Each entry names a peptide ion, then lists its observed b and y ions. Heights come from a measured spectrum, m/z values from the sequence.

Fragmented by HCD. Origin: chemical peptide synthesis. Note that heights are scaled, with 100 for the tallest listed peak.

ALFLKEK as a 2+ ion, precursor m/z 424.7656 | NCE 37
147.113  34% <y1>
185.128  56% <b2>
276.155  73% <y2>
332.197  10% <b3>
332.705  17% <y5++>
389.247  17% <y6++>
404.250  96% <y3>
517.334  82% <y4>
664.403  100% <y5>
777.487  8% <y6>

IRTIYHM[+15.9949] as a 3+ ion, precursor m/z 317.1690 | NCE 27
135.600  2% <b2++>
166.053  23% <y1>
186.124  5% <b3++>
233.591  4% <y3++>
270.192  48% <b2>
303.112  67% <y2>
371.240  66% <b3>
418.708  64% <y6++>
466.175  100% <y3>
484.324  8% <b4>
579.260  7% <y4>
647.388  7% <b5>
680.307  3% <y5>

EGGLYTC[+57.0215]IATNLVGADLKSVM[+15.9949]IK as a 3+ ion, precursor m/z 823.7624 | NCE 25
147.113  1% <y1>
244.093  11% <b3>
260.197  2% <y2>
357.177  15% <b4>
407.232  2% <y3>
417.760  2% <y7++>
475.273  1% <y8++>
510.792  1% <y9++>
520.240  9% <b5>
539.302  8% <y10++>
588.836  4% <y11++>
593.333  3% <y5>
621.288  3% <b6>
645.378  2% <y12++>
702.400  4% <y13++>
721.428  2% <y6>
752.924  15% <y14++>
781.319  2% <b7>
788.442  42% <y15++>
834.512  2% <y7>
844.984  28% <y16++>
894.403  3% <b8>
925.000  57% <y17++>
949.539  1% <y8>
965.440  1% <b9>
975.524  100% <y18++>
1057.055  64% <y19++>
1077.597  9% <y10>
1105.545  2% <b21++>
1113.597  3% <y20++>
1142.108  1% <y21++>
1176.666  3% <y11>

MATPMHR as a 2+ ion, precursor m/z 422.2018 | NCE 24
175.119  9% <y1>
203.085  41% <b2>
270.639  30% <y4++>
304.133  23% <b3>
312.178  6% <y2>
321.163  38% <y5++>
356.682  2% <y6++>
443.218  9% <y3>
540.271  100% <y4>
641.319  43% <y5>
712.356  29% <y6>

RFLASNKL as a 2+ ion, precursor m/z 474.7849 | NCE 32
132.102  9% <y1>
260.197  24% <y2>
304.177  10% <b2>
374.240  2% <y3>
409.238  6% <b7++>
417.261  40% <b3>
488.298  79% <b4>
532.309  2% <y5>
575.330  73% <b5>
689.373  100% <b6>
817.468  17% <b7>

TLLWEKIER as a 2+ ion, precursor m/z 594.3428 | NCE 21
175.119  22% <y1>
215.139  45% <b2>
304.162  3% <y2>
328.223  21% <b3>
417.246  10% <y3>
430.735  18% <y6++>
487.277  100% <y7++>
514.302  9% <b4>
543.819  4% <y8++>
545.341  16% <y4>
643.345  4% <b5>
674.383  27% <y5>
860.462  46% <y6>
884.524  3% <b7>
973.547  32% <y7>
1013.567  15% <b8>

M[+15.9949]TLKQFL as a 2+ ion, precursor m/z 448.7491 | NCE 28
132.102  100% <y1>
249.090  33% <b2>
279.170  39% <y2>
362.174  25% <b3>
535.324  36% <y4>
618.328  44% <b5>
648.408  36% <y5>
765.396  31% <b6>

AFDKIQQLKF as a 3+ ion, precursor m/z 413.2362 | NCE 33
166.086  65% <y1>
219.113  20% <b2>
294.181  100% <y2>
352.192  7% <b6++>
407.265  27% <y3>
452.784  24% <y7++>
510.298  47% <y8++>
535.324  21% <y4>
575.319  9% <b5>
583.832  11% <y9++>
663.382  42% <y5>
776.466  53% <y6>
904.561  12% <y7>
1019.588  7% <y8>

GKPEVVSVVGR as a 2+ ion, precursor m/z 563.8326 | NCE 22
186.124  29% <b2>
232.140  1% <y2>
331.209  1% <y3>
412.219  2% <b4>
430.277  1% <y4>
471.274  100% <y9++>
511.287  3% <b5>
517.309  6% <y5>
610.356  3% <b6>
616.378  7% <y6>
715.446  4% <y7>
844.489  2% <y8>
941.541  44% <y9>

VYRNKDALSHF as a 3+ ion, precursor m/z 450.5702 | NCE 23
166.086  37% <y1>
303.145  11% <y2>
331.193  26% <b5++>
388.706  74% <b6++>
390.177  16% <y3>
409.214  5% <y7++>
424.225  21% <b7++>
480.767  11% <b8++>
503.261  26% <y4>
524.283  11% <b9++>
533.283  11% <b4>
544.286  32% <y9++>
574.298  42% <y5>
592.812  100% <b10++>
625.817  68% <y10++>
661.378  11% <b5>
689.325  32% <y6>

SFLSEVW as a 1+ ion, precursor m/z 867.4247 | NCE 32
205.097  31% <y1>
235.108  100% <b2>
304.166  31% <y2>
348.192  55% <b3>
435.224  23% <b4>
564.266  23% <b5>
663.335  8% <b6>